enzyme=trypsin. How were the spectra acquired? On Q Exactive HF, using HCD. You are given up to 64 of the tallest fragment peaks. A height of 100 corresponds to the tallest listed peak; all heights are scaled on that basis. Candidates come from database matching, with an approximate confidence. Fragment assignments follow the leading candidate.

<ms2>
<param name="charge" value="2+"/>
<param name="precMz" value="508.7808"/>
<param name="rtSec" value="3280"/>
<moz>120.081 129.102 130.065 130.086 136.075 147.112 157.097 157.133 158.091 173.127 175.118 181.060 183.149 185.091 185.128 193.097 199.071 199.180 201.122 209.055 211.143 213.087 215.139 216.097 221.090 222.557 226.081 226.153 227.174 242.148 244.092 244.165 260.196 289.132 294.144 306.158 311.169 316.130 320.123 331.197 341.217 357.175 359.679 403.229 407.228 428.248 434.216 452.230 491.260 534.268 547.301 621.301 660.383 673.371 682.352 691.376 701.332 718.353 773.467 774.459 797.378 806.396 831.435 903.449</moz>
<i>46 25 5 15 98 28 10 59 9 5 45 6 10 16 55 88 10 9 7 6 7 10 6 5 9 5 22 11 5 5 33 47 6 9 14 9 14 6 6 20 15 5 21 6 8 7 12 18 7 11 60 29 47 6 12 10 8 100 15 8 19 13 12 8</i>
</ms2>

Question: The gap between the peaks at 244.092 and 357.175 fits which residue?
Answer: The separation is 113.083, consistent with leucine or isoleucine (L/I) at residue mass 113.084.

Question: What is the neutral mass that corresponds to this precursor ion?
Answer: In daltons, 1015.547, from (m/z − 1.00728) × 2.

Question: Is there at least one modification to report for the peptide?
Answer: None.

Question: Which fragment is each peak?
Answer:
175.118  y1 +R
306.158  y2 +M
434.216  y3 +Q
547.301  y4 +L
660.383  y5 +I
773.467  y6 +I
244.092  b2 +EN
357.175  b3 +I
158.091  y1-NH3
289.132  y2-NH3
226.081  b2-H2O
216.097  a2
341.217  int NII

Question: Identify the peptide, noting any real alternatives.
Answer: ENIILQMR (confidence 99%)

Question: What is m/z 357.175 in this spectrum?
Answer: Identity of m/z 357.175: b3 - the first 3 residues (ENI), charge 1+.

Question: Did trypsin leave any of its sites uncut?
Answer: No.

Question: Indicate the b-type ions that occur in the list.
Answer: b2 and b3.

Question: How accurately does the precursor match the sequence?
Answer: By calculation the m/z is 508.7815, which means an error of -1.4 ppm.